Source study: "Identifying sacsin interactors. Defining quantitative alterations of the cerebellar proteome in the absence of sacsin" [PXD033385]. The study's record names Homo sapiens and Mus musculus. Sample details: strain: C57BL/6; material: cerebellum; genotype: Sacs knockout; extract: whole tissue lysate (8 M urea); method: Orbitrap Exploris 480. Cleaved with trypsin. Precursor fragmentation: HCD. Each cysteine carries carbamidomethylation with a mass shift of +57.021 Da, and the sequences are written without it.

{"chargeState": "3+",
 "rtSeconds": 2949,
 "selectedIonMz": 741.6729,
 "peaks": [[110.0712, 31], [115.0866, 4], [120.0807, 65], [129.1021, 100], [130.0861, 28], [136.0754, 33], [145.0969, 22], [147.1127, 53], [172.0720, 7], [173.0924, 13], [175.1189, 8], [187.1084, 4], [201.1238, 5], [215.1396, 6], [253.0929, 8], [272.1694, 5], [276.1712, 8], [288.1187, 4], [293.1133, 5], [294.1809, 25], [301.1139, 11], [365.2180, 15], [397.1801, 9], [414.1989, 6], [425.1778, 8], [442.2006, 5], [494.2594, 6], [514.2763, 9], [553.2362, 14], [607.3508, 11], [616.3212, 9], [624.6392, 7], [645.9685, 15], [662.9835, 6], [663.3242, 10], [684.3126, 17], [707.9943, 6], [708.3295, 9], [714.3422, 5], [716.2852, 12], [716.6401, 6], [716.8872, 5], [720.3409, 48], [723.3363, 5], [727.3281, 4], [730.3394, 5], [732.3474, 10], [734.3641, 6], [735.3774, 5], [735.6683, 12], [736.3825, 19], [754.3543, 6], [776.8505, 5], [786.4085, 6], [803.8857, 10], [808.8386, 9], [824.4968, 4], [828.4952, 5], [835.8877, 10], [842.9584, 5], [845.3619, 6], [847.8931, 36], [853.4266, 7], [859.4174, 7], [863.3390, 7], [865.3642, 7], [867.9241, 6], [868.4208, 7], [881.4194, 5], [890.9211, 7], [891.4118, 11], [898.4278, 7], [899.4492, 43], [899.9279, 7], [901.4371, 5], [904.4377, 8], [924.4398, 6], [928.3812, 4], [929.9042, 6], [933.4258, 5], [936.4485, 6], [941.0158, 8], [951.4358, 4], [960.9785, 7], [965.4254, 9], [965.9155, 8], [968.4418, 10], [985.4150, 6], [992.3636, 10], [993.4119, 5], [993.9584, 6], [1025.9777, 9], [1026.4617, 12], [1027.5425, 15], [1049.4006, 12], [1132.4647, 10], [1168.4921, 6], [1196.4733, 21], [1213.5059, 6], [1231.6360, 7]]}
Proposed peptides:
* TADHQYM[+15.9949]EGFKYELEAFK - almost certain, 99%
Elemental formula: C101H143N23O32S | Calculated mass: 2221.9990 Da | Species: Mus musculus | Precursor neutral mass: 2221.997 Da | Residues whose order the peaks leave open: none
Labelled peaks:
  110.0712 Imm-H
  120.0807 Imm-F
  129.1021 y1-H2O
  130.0861 y1-NH3
  136.0754 Imm-Y
  145.0969 a2
  147.1127 y1
  173.0924 b2
  253.0929 int. DH
  276.1712 y2-H2O
  288.1187 b3
  293.1133 int. YE
  294.1809 y2
  365.2180 y3
  397.1801 a4
  425.1778 b4
  494.2594 y4
  514.2763 y8^2+
  553.2362 b5
  607.3508 y5
  616.3212 y10^2+
  645.9685 y15^3+
  684.3126 y16^3+
  707.9943 y17^3+
  708.3295 y17^3+ 13C
  720.3409 parent-CH4SO^3+
  735.6683 parent-H2O^3+
  736.3825 y6
  754.3543 y12^2+
  808.8386 b13^2+
  835.8877 y13^2+
  863.3390 b7
  867.9241 y14-CH4SO^2+
  868.4208 y14-CH4SO^2+ 13C
  890.9211 y14-H2O^2+
  891.4118 y14-NH3^2+
  899.4492 y7
  899.9279 y14^2+
  928.3812 b8-CH4SO
  929.9042 b15^2+
  936.4485 y15-CH4SO^2+
  965.4254 b16^2+
  968.4418 y15^2+
  992.3636 b8
  993.9584 y16-CH4SO^2+
  1025.9777 y16^2+
  1027.5425 y8
  1049.4006 b9
  1132.4647 b10-CH4SO
  1196.4733 b10
  1231.6360 y10